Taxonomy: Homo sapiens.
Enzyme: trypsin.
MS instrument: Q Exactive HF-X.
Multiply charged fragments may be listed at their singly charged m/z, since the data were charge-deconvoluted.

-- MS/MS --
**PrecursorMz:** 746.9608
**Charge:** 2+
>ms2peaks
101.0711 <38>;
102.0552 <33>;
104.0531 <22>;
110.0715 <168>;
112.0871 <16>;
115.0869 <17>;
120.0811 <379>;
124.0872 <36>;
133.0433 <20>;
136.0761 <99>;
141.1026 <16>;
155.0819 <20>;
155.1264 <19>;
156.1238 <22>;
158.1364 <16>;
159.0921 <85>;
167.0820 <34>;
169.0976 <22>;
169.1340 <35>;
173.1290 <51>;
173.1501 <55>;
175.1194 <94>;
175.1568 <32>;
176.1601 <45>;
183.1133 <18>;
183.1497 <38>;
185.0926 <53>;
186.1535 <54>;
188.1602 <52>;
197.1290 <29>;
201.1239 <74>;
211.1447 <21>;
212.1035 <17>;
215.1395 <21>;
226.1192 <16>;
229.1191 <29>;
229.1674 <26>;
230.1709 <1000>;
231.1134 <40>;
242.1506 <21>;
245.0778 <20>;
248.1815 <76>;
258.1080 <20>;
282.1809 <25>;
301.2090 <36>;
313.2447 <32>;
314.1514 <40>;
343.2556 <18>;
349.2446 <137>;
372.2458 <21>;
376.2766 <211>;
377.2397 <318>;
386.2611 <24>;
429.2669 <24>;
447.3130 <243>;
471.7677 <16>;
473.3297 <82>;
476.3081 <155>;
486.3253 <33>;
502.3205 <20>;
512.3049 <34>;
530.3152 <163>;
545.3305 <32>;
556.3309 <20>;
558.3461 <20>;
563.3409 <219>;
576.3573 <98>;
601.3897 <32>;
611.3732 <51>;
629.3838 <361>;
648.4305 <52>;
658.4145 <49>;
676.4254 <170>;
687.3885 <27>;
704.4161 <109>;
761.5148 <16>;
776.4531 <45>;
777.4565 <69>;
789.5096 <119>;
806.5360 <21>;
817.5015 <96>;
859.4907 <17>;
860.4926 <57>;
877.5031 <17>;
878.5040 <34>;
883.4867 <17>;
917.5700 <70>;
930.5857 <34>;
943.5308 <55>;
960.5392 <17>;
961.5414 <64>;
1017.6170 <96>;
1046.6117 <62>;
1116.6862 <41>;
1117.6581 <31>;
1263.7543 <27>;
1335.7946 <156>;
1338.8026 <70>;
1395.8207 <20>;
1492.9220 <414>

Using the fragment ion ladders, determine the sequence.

The uncharged mass of the precursor at m/z 746.9608 (2+) is 1491.907 Da.

y series, C-terminal residue first, counted from water plus a proton (19.018):
y1 376.2766: +357.2588 = K(+229.16)
y2 447.3130: +71.0364 = A
y3 576.3573: +129.0443 = E
y4 704.4161: +128.0588 = Q
y5 817.5015: +113.0854 = L/I
y6 930.5857: +113.0842 = L/I
y7 1017.6170: +87.0313 = S
y8 1116.6862: +99.0692 = V
Mass difference, last y ion to MH+: 376.23 = F with the terminal +229.16

b-ion series, N-terminus onward, starting at 1.007 (a proton):
b1 377.2397: +376.2324 = F with the terminal +229.16
b2 476.3081: +99.0684 = V
b3 563.3409: +87.0328 = S
b4 676.4254: +113.0845 = L/I
b5 789.5096: +113.0842 = L/I
b6 917.5700: +128.0604 = Q
b7 1046.6117: +129.0417 = E
b8 1117.6581: +71.0464 = A
(MH+ - H2O) less the final b ion: 357.25 = K(+229.16)

For the matched peptide, [+229.1629]-FVSLLQEAK[+229.1629], the calculated mass is 1491.907 Da. These steps cannot tell L from I.

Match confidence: confident
Marked peaks:
230.1709  intact tag
1492.9220  prec
120.0811  imm. F
377.2397  b1
447.3130  y2
563.3409  b3
376.2766  y1
676.4254  b4
476.3081  b2
349.2446  a1
789.5096  b5
704.4161  y4
576.3573  y3
817.5015  y5
1017.6170  y7
917.5700  b6
1046.6117  b7
648.4305  a4
658.4145  b4-H2O
1116.6862  y8
101.0711  imm. Q
930.5857  y6
102.0552  imm. E
545.3305  b3-H2O
1117.6581  b8
687.3885  y4-NH3
558.3461  y3-H2O
761.5148  a5